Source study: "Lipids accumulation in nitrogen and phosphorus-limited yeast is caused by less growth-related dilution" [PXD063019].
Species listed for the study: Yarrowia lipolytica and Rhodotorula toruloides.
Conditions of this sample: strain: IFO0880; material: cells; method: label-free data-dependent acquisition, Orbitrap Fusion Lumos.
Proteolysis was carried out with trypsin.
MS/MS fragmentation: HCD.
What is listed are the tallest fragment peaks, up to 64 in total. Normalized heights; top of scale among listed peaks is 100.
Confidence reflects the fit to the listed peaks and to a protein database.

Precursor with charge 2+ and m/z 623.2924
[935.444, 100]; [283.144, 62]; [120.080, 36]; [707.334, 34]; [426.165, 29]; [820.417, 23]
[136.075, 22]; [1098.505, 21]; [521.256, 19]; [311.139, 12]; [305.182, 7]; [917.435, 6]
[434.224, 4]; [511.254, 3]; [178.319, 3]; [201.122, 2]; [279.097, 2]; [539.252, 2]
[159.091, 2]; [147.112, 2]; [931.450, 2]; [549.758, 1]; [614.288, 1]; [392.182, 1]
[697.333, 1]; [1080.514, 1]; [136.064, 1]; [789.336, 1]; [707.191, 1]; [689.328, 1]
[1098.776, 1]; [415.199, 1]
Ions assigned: 147.11 = y1, 305.18 = y3, 434.22 = y4, 521.26 = y5, 707.33 = y6, 820.42 = y7, 935.44 = y8, 1098.51 = y9, 549.76 = y9^2, 311.14 = b2, 426.17 = b3, 539.25 = b4, 689.33 = y6-H2O, 917.44 = y8-H2O, 283.14 = a2, 511.25 = a4, 614.29 = p-H2O^2, 279.10 = internal YD, 392.18 = internal YDL, 415.20 = internal DLW, 120.08 = imm(F), 136.08 = imm(Y), 159.09 = imm(W)
What it could be:
* FYDLWSEGTK (almost certain, 99%)
Mods: none | Molecular formula: C59H80N12O18 | Mass error: -0.9 ppm | Order not shown by the fragments: G8-T9